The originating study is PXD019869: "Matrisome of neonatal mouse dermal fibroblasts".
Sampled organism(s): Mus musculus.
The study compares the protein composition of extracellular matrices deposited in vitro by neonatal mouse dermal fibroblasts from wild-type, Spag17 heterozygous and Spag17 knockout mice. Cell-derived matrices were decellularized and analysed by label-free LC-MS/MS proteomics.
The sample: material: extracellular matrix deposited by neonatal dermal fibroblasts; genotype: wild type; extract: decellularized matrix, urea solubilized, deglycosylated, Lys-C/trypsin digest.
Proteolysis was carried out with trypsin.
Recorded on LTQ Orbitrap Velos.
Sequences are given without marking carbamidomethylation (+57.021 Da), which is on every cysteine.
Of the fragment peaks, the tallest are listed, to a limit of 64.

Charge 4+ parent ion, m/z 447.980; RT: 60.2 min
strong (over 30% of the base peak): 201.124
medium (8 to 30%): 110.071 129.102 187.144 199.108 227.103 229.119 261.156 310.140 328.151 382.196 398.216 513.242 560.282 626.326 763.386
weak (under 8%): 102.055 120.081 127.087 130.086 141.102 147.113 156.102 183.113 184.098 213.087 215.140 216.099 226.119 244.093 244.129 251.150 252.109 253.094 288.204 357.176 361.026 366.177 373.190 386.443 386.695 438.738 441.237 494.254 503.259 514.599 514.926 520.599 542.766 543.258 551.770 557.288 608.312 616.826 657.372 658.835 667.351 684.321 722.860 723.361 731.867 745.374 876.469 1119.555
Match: DLPETLNELHLDHNK with an M+1 precursor
Conf.: probable
Modified residues: none
Matched intensity: 86%
Bonds covered: 13 of 14
Neutral mass: 1787.891 Da (M+1 peak)
Stretches of unproven order: D1-L2
Marked peaks: 102.055: immonium E, 110.071: immonium H, 129.102: y_1-H2O, 130.086: y_1-NH3, 147.113: y_1, 187.144: internal-TL-CO, 199.108: internal-PE-CO, 201.124: a_2, 215.140: internal-TL, 216.099: internal-NE-CO, 227.103: internal-PE, 229.119: b_2, 244.093: internal-NE, 244.129: y_2-NH3, 251.150: internal-LH, 252.109: internal-HN, 253.094: internal-DH, 261.156: y_2, 310.140: internal-PET-H2O, 328.151: internal-PET, 357.176: internal-LNE, 366.177: internal-HLD, 373.190: y_6-H2O 2+, 382.196: y_6 2+, 398.216: y_3, 438.738: y_7 2+, 441.237: internal-LPET, 494.254: y_8-H2O 2+, 503.259: y_8 2+, 513.242: y_4, 520.599: y_13 3+, 551.770: y_9-NH3 2+, 560.282: y_9 2+, 608.312: y_5-H2O, 616.826: y_10 2+, 626.326: y_5, 658.835: y_11-NH3 2+, 667.351: y_11 2+, 684.321: internal-PETLNE, 722.860: y_12-H2O 2+, 723.361: y_12-NH3 2+, 731.867: y_12 2+, 745.374: y_6-H2O, 763.386: y_6, 876.469: y_7, 1119.555: y_9